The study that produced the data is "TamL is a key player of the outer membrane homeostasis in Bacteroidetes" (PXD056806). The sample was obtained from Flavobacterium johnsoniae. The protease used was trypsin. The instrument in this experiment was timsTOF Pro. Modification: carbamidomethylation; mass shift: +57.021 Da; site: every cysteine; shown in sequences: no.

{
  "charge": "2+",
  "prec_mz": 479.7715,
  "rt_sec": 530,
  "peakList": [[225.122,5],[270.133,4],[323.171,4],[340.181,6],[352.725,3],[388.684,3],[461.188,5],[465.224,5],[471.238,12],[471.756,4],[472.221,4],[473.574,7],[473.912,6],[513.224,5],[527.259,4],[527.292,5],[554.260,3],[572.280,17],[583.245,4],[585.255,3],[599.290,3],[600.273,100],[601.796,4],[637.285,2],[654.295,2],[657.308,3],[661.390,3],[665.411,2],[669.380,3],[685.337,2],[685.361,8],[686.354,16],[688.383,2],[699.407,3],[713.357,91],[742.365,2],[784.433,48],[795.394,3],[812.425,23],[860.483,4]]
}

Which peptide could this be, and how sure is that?
RNEAEIVK (confidence 0.99)

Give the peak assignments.
572.280: a5 | 583.245: b5-NH3 | 600.273: b5 | 685.361: a6 | 688.383: y6 | 713.357: b6 | 784.433: a7 | 795.394: b7-NH3 | 812.425: b7